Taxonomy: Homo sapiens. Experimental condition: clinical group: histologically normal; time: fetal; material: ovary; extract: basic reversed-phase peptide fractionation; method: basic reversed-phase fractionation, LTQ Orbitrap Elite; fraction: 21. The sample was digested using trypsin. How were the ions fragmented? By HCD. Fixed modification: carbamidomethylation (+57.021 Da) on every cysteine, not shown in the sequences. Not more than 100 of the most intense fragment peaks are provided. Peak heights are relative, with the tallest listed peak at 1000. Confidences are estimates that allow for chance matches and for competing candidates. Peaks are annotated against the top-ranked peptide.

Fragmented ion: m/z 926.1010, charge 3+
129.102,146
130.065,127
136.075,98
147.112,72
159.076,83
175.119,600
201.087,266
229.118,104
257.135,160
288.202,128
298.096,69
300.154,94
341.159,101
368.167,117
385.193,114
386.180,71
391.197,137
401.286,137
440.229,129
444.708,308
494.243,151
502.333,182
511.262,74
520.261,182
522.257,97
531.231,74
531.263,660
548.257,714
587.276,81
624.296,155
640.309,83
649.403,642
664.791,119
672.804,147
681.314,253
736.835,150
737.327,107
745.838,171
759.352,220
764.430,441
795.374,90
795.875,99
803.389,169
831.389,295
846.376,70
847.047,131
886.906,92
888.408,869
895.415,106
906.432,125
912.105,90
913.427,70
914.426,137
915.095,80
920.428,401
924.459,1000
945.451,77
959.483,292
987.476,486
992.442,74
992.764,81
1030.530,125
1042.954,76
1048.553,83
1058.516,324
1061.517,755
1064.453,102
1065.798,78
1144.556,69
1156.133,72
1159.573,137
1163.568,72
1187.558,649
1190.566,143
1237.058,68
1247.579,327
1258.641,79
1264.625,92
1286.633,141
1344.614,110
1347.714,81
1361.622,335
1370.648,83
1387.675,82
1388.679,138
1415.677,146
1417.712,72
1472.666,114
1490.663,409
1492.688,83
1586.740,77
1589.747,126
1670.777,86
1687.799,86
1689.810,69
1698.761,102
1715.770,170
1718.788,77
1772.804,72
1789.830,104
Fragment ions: 924.459: y7+, 888.408: b7+, 1061.517: y8+, 548.257: b4+, 531.263: y8++, 1187.558: b10+, 649.403: y5+, 175.119: y1+, 987.476: b8+, 764.430: y6+, 1490.663: y12+, 920.428: precursor-NH3+++, 1361.622: y11+, 1247.579: y10+, 1058.516: b9+, 444.708: b7++, 831.389: b6+, 959.483: a8+, 201.087: internal-AE, 681.314: y11++, 502.333: y4+, 520.261: a4+, 745.838: y12++, 1715.770: b15+, 803.389: a6+, 257.135: b2+, 624.296: y10++, 494.243: b8++, 736.835: y12-H2O++, 672.804: y11-NH3++, 1415.677: b12+, 1190.566: y9+, 1286.633: b11+, 1388.679: a12+ isotope, 401.286: y3+, 440.229: internal-PWGV, 288.202: y2+, 1589.747: y13+, 368.167: b3-NH3+, 385.193: b3+, 1472.666: y12-H2O+, 1344.614: y11-NH3+, 737.327: y12-NH3++, 895.415: y15++, 1789.830: y15+, 229.118: internal-EV, 1064.453: b18++, 1698.761: b15-NH3+, 341.159: internal-PWG, 795.875: y13++ isotope, 136.075: immonium Y, 522.257: y8-H2O++, 300.154: internal-VAE, 886.906: y15-NH3++, 795.374: y13++, 640.309: internal-PWGVAE, 1387.675: a12+, 587.276: y9-NH3++, 1586.740: b14+, 1718.788: y14+, 531.231: b4-NH3+, 511.262: internal-PWGVA, 1772.804: y15-NH3+, 298.096: internal-HC
Peptide candidates:
- [Carbamyl]-GRQYPWGVAEVENGEHCDFTILR [near certain, 99%]
Modifications: carbamylation on the N-terminus
Elemental formula: C121H178N36O38S
Precursor error: -0.4 ppm
Share of listed intensity explained: 82%
Source protein: Septin-7 (SEPTIN7, Q16181)
Residues: 264-286
Organism: Homo sapiens
Observed mass: 2775.281 Da